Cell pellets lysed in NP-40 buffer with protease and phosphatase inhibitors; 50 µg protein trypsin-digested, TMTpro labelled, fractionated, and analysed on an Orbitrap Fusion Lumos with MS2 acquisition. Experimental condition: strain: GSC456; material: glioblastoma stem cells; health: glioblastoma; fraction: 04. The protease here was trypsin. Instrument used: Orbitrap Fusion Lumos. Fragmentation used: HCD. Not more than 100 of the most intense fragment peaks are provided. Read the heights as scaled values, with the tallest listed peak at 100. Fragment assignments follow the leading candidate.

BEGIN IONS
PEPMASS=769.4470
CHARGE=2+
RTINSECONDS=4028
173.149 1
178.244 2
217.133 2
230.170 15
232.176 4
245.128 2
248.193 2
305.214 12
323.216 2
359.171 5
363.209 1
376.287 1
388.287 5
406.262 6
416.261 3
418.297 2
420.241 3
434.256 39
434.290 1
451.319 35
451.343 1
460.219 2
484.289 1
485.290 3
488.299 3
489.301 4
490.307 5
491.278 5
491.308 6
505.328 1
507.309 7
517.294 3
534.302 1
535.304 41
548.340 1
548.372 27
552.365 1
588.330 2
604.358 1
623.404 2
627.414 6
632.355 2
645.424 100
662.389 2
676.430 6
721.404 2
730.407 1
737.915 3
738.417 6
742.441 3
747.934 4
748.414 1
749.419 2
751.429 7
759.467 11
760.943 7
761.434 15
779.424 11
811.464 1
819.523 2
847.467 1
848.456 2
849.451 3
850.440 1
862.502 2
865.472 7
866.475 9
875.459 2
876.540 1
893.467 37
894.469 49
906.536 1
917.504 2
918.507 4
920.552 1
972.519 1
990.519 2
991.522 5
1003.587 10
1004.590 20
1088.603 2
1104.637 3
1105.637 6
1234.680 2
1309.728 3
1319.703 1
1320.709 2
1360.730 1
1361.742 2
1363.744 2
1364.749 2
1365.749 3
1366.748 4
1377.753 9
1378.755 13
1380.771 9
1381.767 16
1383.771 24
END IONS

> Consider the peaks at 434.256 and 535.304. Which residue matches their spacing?
Difference 101.048, in line with threonine (T) (residue mass 101.048).

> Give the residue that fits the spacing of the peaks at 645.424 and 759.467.
The residue matching the gap of 114.043 is asparagine (N), residue mass 114.043.

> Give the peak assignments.
mz,ion
217.133,int(PF-CO)
245.128,int(PF)
305.214,intact tag
359.171,int(PFN)
406.262,a1
434.256,b1
434.290,y1-NH3
451.319,y1
460.219,int(TPFN)
507.309,a2
517.294,b2-H2O
535.304,b2
548.372,y2
604.358,a3
627.414,y3-H2O
632.355,b3
645.424,y3
742.441,y4-NH3
751.429,a4
759.467,y4
779.424,b4
865.472,a5
875.459,b5-H2O
893.467,b5
906.536,y5
990.519,b6
1003.587,y6
1104.637,y7

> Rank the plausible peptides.
(+304.21)-ETPFNPPK(+304.21)
Reliability: 99%